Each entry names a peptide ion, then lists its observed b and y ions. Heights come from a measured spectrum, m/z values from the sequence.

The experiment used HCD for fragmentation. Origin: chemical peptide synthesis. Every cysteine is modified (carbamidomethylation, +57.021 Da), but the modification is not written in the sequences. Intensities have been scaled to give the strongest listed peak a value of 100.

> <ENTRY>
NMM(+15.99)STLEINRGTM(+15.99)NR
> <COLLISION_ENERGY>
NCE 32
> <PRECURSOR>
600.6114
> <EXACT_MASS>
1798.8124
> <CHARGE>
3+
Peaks
pic 175.119 intensité 15 = y1 | pic 246.091 intensité 11 = b2
pic 393.126 intensité 4 = b3 | pic 489.251 intensité 14 = y8^2
pic 553.772 intensité 22 = y9^2 | pic 594.266 intensité 4 = y5
pic 610.314 intensité 19 = y10^2 | pic 660.838 intensité 33 = y11^2
pic 704.354 intensité 100 = y12^2 | pic 777.872 intensité 51 = y13^2

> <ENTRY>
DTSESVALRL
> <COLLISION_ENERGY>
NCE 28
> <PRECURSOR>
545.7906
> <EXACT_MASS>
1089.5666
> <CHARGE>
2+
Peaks
pic 132.102 intensité 3 = y1 | pic 217.082 intensité 46 = b2
pic 288.203 intensité 16 = y2 | pic 304.114 intensité 10 = b3
pic 329.716 intensité 1 = y6^2 | pic 394.237 intensité 1 = y7^2
pic 401.287 intensité 17 = y3 | pic 433.157 intensité 5 = b4
pic 437.753 intensité 2 = y8^2 | pic 472.324 intensité 65 = y4
pic 480.243 intensité 1 = b9^2 | pic 488.277 intensité 1 = y9^2
pic 520.189 intensité 5 = b5 | pic 571.393 intensité 36 = y5
pic 619.257 intensité 1 = b6 | pic 658.425 intensité 100 = y6
pic 690.294 intensité 2 = b7 | pic 787.467 intensité 36 = y7
pic 874.499 intensité 72 = y8 | pic 959.479 intensité 2 = b9

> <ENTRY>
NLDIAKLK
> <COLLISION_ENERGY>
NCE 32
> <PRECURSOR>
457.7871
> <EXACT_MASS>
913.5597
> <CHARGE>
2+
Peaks
pic 147.113 intensité 10 = y1 | pic 228.134 intensité 31 = b2
pic 260.197 intensité 13 = y2 | pic 286.710 intensité 1 = y5^2
pic 343.161 intensité 12 = b3 | pic 344.224 intensité 1 = y6^2
pic 388.292 intensité 12 = y3 | pic 400.766 intensité 8 = y7^2
pic 456.245 intensité 2 = b4 | pic 459.329 intensité 27 = y4
pic 527.282 intensité 1 = b5 | pic 572.413 intensité 30 = y5
pic 687.440 intensité 100 = y6 | pic 768.461 intensité 2 = b7
pic 800.524 intensité 8 = y7

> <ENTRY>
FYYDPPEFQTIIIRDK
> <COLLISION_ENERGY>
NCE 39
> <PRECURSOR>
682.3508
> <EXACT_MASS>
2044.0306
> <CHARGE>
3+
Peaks
pic 147.113 intensité 49 = y1 | pic 262.140 intensité 9 = y2
pic 311.139 intensité 43 = b2 | pic 418.241 intensité 36 = y3
pic 531.325 intensité 30 = y4 | pic 631.859 intensité 10 = y10^2
pic 644.409 intensité 55 = y5 | pic 680.385 intensité 38 = y11^2
pic 728.912 intensité 100 = y12^2 | pic 757.493 intensité 41 = y6
pic 858.541 intensité 75 = y7 | pic 986.599 intensité 41 = y8
pic 1133.668 intensité 43 = y9 | pic 1262.710 intensité 27 = y10
pic 1359.763 intensité 45 = y11

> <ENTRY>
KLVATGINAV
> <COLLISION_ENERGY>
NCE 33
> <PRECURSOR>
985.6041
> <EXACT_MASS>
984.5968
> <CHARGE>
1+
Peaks
pic 242.186 intensité 13 = b2 | pic 303.166 intensité 23 = y3
pic 341.255 intensité 48 = b3 | pic 412.292 intensité 67 = b4
pic 513.340 intensité 50 = b5 | pic 570.361 intensité 49 = b6
pic 574.320 intensité 12 = y6 | pic 645.357 intensité 14 = y7
pic 683.445 intensité 100 = b7 | pic 744.425 intensité 5 = y8
pic 797.488 intensité 46 = b8 | pic 868.525 intensité 49 = b9

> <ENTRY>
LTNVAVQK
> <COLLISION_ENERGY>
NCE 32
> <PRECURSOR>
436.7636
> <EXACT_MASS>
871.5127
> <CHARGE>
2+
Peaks
pic 147.113 intensité 61 = y1 | pic 215.139 intensité 38 = b2
pic 275.171 intensité 50 = y2 | pic 329.182 intensité 12 = b3
pic 374.240 intensité 46 = y3 | pic 428.250 intensité 6 = b4
pic 445.277 intensité 78 = y4 | pic 544.345 intensité 42 = y5
pic 658.388 intensité 100 = y6 | pic 759.436 intensité 72 = y7

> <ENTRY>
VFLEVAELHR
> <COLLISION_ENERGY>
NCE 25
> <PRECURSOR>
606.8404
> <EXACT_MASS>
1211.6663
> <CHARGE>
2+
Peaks
pic 175.119 intensité 15 = y1 | pic 247.144 intensité 100 = b2
pic 312.178 intensité 17 = y2 | pic 313.174 intensité 1 = y5^2
pic 360.228 intensité 26 = b3 | pic 362.709 intensité 6 = y6^2
pic 425.262 intensité 16 = y3 | pic 427.230 intensité 8 = y7^2
pic 483.772 intensité 81 = y8^2 | pic 489.271 intensité 34 = b4
pic 554.305 intensité 29 = y4 | pic 557.306 intensité 47 = y9^2
pic 588.339 intensité 11 = b5 | pic 625.342 intensité 93 = y5
pic 659.376 intensité 5 = b6 | pic 724.410 intensité 74 = y6
pic 788.419 intensité 4 = b7 | pic 853.453 intensité 81 = y7
pic 901.503 intensité 3 = b8 | pic 966.537 intensité 93 = y8
pic 1038.562 intensité 5 = b9 | pic 1113.605 intensité 7 = y9

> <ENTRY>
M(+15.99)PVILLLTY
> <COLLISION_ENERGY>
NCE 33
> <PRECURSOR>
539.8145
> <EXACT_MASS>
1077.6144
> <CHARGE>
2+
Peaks
pic 182.081 intensité 100 = y1 | pic 245.095 intensité 10 = b2
pic 283.129 intensité 59 = y2 | pic 344.164 intensité 17 = b3
pic 457.248 intensité 29 = b4 | pic 570.332 intensité 49 = b5
pic 683.416 intensité 67 = b6 | pic 796.500 intensité 12 = b7

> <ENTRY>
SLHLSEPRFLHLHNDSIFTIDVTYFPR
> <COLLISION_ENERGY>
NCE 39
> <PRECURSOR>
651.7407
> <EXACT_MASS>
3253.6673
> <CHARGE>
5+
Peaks
pic 175.119 intensité 34 = y1 | pic 201.123 intensité 21 = b2
pic 210.124 intensité 2 = y3^2 | pic 272.172 intensité 41 = y2
pic 291.655 intensité 2 = y4^2 | pic 338.182 intensité 68 = b3
pic 342.179 intensité 2 = y5^2 | pic 382.701 intensité 1 = b7^2
pic 419.240 intensité 59 = y3 | pic 449.227 intensité 3 = y7^2
pic 451.266 intensité 17 = b4 | pic 460.751 intensité 1 = b8^2
pic 523.288 intensité 3 = b13^3 | pic 534.285 intensité 2 = b9^2
pic 538.298 intensité 7 = b5 | pic 561.302 intensité 6 = b14^3
pic 582.303 intensité 85 = y4 | pic 599.645 intensité 22 = b15^3
pic 628.655 intensité 34 = b16^3 | pic 659.357 intensité 14 = b11^2
pic 666.350 intensité 7 = b17^3 | pic 667.341 intensité 13 = b6
pic 683.351 intensité 100 = y5 | pic 715.899 intensité 6 = b12^2
pic 782.420 intensité 29 = y6 | pic 784.428 intensité 9 = b13^2
pic 841.450 intensité 5 = b14^2 | pic 897.446 intensité 40 = y7
pic 898.963 intensité 12 = b15^2 | pic 920.495 intensité 4 = b8
pic 942.479 intensité 11 = b16^2 | pic 999.021 intensité 4 = b17^2
pic 1010.531 intensité 4 = y8 | pic 1072.555 intensité 4 = b18^2
pic 1180.647 intensité 4 = b10 | pic 1317.706 intensité 3 = b11
pic 1430.790 intensité 5 = b12

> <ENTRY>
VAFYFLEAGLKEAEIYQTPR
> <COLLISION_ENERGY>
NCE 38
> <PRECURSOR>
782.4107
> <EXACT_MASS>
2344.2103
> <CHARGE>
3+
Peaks
pic 171.113 intensité 100 = b2 | pic 175.119 intensité 13 = y1
pic 272.172 intensité 45 = y2 | pic 318.181 intensité 56 = b3
pic 373.219 intensité 29 = y3 | pic 389.216 intensité 4 = y6^2
pic 501.278 intensité 31 = y4 | pic 617.825 intensité 22 = y10^2
pic 664.341 intensité 80 = y5 | pic 674.367 intensité 3 = y11^2
pic 702.878 intensité 8 = y12^2 | pic 738.396 intensité 23 = y13^2
pic 777.425 intensité 55 = y6 | pic 802.918 intensité 14 = y14^2
pic 859.460 intensité 23 = y15^2 | pic 906.468 intensité 43 = y7
pic 932.994 intensité 24 = y16^2 | pic 941.477 intensité 7 = b8
pic 977.505 intensité 75 = y8 | pic 1014.525 intensité 10 = y17^2
pic 1088.060 intensité 7 = y18^2 | pic 1106.548 intensité 91 = y9
pic 1123.578 intensité 4 = y19^2 | pic 1234.643 intensité 65 = y10
pic 1347.727 intensité 15 = y11 | pic 1404.748 intensité 45 = y12
pic 1475.785 intensité 34 = y13 | pic 1604.828 intensité 21 = y14
pic 1717.912 intensité 7 = y15

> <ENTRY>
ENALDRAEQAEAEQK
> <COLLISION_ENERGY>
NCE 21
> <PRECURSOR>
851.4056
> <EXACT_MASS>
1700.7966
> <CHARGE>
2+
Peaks
pic 147.113 intensité 15 = y1 | pic 275.171 intensité 81 = y2
pic 404.214 intensité 12 = y3 | pic 475.251 intensité 65 = y4
pic 543.241 intensité 20 = b5 | pic 580.289 intensité 40 = y10^2
pic 614.284 intensité 11 = b11^2 | pic 675.331 intensité 12 = y6
pic 714.323 intensité 14 = b13^2 | pic 729.863 intensité 11 = y13^2
pic 778.353 intensité 48 = b14^2 | pic 786.884 intensité 100 = y14^2
pic 803.389 intensité 34 = y7 | pic 899.422 intensité 42 = b8
pic 1027.480 intensité 16 = b9 | pic 1227.560 intensité 48 = b11
pic 1427.640 intensité 79 = b13